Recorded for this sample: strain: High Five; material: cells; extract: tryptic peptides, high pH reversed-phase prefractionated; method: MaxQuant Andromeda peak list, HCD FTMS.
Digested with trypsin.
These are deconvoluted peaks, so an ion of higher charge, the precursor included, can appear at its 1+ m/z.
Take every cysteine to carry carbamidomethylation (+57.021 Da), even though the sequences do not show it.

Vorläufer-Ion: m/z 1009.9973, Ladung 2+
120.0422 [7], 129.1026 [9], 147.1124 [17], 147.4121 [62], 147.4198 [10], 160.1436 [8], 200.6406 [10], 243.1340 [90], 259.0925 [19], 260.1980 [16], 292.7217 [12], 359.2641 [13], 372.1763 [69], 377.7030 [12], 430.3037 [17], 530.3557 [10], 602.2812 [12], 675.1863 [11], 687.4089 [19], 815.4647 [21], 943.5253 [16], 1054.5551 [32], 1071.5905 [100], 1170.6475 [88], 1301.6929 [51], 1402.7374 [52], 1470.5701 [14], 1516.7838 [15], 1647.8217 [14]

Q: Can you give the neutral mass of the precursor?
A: Mass (neutral) 2017.980 Da, computed as (m/z − 1.00728) × 2.

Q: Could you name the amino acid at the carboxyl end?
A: It is lysine (K).

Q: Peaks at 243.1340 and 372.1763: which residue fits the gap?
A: Observed 129.0423, residue mass 129.0426, matched to glutamate (E).

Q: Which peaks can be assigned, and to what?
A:
* 1071.5905 = y9+
* 243.1340 = b2+
* 1170.6475 = y10+
* 372.1763 = b3+
* 1402.7374 = y12+
* 1301.6929 = y11+
* 1054.5551 = y9-NH3+
* 815.4647 = y7+
* 259.0925 = int(EE)
* 687.4089 = y6+
* 147.1124 = y1+
* 430.3037 = y4+
* 260.1980 = y2+
* 943.5253 = y8+
* 1516.7838 = y13+
* 1647.8217 = y14+
* 359.2641 = y3+
* 129.1026 = y1-H2O+

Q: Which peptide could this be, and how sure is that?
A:
1. IEEMNTMVQQQQEAVIK, confident

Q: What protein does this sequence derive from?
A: V-type proton ATPase subunit G (LOC113493730, A0A7E5VH41, Trichoplusia ni), residues 81 to 97.

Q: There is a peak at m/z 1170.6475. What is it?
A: The signal at m/z 1170.6475 is annotated y10+: the last 10 residues (VQQQQEAVIK), charge 1+.

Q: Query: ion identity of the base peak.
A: m/z 1071.5905 is assigned as y9+, that is, the last 9 residues (QQQQEAVIK), charge 1+.

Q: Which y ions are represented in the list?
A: y1, y2, y3, y4, y6, y7, y8, y9, y10, y11, y12, y13 and y14.